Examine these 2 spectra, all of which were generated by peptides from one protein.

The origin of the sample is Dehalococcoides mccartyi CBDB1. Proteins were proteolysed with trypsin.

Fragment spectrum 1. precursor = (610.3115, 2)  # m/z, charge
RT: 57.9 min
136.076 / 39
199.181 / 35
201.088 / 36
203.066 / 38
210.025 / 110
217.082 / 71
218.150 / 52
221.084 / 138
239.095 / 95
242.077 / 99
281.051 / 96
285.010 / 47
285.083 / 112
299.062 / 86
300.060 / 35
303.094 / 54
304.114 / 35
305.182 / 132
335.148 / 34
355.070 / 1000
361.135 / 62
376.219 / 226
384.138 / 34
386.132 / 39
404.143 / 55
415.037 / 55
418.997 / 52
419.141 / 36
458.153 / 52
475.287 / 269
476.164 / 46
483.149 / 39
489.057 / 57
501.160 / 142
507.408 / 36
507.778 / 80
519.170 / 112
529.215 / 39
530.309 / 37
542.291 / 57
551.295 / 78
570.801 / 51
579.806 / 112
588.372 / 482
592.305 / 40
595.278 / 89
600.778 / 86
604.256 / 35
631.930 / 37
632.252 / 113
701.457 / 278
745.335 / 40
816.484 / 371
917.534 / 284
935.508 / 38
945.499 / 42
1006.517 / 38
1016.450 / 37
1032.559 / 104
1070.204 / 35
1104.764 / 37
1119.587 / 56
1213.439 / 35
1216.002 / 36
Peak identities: internal SD 203.066 | internal DT 217.082 | y2 218.150 | b3-H2O 285.083 | b3 303.094 | internal SDT 304.114 | y3 305.182 | y4 376.219 | b4-H2O 386.132 | b4 404.143 | internal SDTD 419.141 | y5 475.287 | b5-H2O 501.160 | y10-H2O++ 507.778 | b5 519.170 | y11-H2O++ 551.295 | y6 588.372 | a6 604.256 | b6 632.252 | y7 701.457 | b7 745.335 | y8 816.484 | y9 917.534 | y10 1032.559 | y11 1119.587
ID: (carb)-GSDTDIIVASAK (prob. 90%)

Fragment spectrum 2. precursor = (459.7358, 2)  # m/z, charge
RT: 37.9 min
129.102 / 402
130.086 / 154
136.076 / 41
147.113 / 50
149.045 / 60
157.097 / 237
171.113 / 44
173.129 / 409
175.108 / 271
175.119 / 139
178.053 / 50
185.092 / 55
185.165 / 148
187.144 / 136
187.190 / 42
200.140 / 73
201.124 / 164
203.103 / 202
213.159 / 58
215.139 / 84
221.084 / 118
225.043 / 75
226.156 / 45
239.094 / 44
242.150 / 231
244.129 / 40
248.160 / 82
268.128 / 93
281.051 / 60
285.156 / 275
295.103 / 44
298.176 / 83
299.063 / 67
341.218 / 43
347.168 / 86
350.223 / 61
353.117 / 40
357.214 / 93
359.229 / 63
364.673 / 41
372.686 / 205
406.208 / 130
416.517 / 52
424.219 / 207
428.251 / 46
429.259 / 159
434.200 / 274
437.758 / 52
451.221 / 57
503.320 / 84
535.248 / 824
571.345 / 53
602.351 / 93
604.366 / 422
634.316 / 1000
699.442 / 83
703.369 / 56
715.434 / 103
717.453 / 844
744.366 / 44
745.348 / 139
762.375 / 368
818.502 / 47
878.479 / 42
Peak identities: a1 129.102 | b1 157.097 | internal VT-CO 173.129 | y1 175.119 | internal VT 201.124 | y5++ 268.128 | b2 285.156 | y3 347.168 | y7-H2O++ 372.686 | y4 434.200 | precursor-NH3++ 451.221 | y5 535.248 | y6 634.316 | y7-NH3 745.348 | y7 762.375
ID: (carb)-IQVTSGDR (prob. 90%)

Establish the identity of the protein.
2-isopropylmalate synthase (leuA, A0A916KMD5).

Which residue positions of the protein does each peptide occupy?
IQVTSGDR (394-401), GSDTDIIVASAK (478-489).

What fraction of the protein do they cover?
Coverage 4% (20/505 residues).